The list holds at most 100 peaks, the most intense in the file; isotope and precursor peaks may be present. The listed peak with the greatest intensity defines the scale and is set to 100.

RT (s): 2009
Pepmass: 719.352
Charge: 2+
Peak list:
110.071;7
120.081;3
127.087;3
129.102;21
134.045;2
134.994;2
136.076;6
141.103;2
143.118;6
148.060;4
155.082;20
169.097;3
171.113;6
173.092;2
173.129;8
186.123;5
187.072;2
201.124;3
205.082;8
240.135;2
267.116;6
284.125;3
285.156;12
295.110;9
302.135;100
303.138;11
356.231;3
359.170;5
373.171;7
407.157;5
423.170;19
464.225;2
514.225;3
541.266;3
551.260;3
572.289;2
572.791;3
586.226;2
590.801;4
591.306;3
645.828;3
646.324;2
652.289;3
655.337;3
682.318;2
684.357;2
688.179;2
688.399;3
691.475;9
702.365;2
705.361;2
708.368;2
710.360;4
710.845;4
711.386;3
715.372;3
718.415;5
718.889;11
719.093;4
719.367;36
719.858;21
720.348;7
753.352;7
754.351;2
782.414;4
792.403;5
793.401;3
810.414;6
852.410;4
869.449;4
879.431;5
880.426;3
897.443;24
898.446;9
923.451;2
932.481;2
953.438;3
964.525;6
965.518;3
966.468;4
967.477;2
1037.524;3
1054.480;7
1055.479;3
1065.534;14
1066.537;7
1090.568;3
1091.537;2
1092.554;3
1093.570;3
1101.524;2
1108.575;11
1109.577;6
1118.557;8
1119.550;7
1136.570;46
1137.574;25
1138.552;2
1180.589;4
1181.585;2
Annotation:
- 148.060: y1 +E
- 205.082: y2 +G
- 302.135: y3 +P
- 373.171: y4 +A
- 541.266: y6 +PA
- 953.438: y10
- 1054.480: y11 +T
- 171.113: b2 +GL
- 285.156: b3 +N
- 810.414: b8
- 897.443: b9 +S
- 1065.534: b11 +PA
- 1136.570: b12 +A
- 645.828: b14^2+ +PG
- 187.072: y2-H2O
- 284.125: y3-H2O
- 655.337: b7-H2O
- 792.403: b8-H2O
- 879.431: b9-H2O
- 1118.557: b12-H2O
- 143.118: a2
- 782.414: a8
- 869.449: a9
- 1108.575: a12
- 710.845: parent-NH3^2+
- 127.087: int PG-CO
- 141.103: int PA-CO
- 155.082: int PG
- 169.097: int PA
- 173.129: int VT-CO
- 201.124: int VT
- 240.135: int PAA
- 110.071: H immonium
- 303.138: y3 iso1
- 646.324: b14^2+ iso1
- 793.401: b8-H2O iso1
- 898.446: b9 iso1
- 1055.479: y11 iso1
- 1066.537: b11 iso1
- 1109.577: a12 iso1
- 1119.550: b12-H2O iso1
- 1137.574: b12 iso1
Candidate sequences:
  GLNVTTSHSPAAPGE - near certain
Molecular formula: C60H96N18O23
Explained intensity: 59%
Protein match: D-3-phosphoglycerate dehydrogenase (PHGDH, O43175)
Residues: 401-415
Order not shown by the fragments: G1-L2, T6-H8, P10-A11

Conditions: Organisms in this study: Escherichia coli and Homo sapiens. Sample details: strain: A549; material: cells. Sample preparation did not include digestion with a protease. For these measurements the instrument was Orbitrap Exploris 480 and fragmentation was done by HCD.